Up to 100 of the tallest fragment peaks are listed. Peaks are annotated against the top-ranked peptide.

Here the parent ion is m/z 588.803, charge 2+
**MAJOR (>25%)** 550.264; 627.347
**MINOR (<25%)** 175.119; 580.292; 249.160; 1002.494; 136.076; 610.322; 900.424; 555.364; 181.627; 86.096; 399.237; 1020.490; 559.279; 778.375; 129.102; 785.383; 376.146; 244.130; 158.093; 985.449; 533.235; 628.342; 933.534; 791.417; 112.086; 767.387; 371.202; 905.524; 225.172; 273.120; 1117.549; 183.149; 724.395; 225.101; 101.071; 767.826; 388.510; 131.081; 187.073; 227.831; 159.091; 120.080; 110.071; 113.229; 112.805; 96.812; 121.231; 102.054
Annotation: 550.264 y4, 627.347 b5, 175.119 y1, 580.292 prec-NH3++, 1002.494 b8, 136.076 imm. Y, 610.322 b5-NH3, 86.096 imm. L/I, 399.237 b3, 1020.490 y8, 778.375 y6, 158.093 y1-NH3, 985.449 b8-NH3, 533.235 y4-NH3, 112.086 imm. R-NH3, 273.120 y2-NH3, 724.395 b6
Plausible peptides: {"RLEIDPYDR": "98%"}
PTMs: none
Elemental formula: C51H81N15O17
Theoretical neutral mass: 1175.5935 Da
Explained intensity: 75%
Backbone bonds with an ion: 5 of 8
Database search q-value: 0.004
Protein: Photosystem I assembly protein Ycf3 (ycf3, P61843)
Location: 63-71
Protein's organism: Arabidopsis thaliana
Observed mass: 1175.591 Da
Order taken from the database: L2-E3, I4-D5, Y7-D8

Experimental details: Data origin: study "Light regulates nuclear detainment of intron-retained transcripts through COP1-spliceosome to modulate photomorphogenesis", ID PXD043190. This one is from Arabidopsis thaliana. The sample: genotype: DCS1 overexpression (YFP tag); treatment: immunoprecipitation bait DCS1 (YFP tag). Proteolysis: trypsin. Instrument used: Orbitrap Fusion. Fragmentation used: HCD.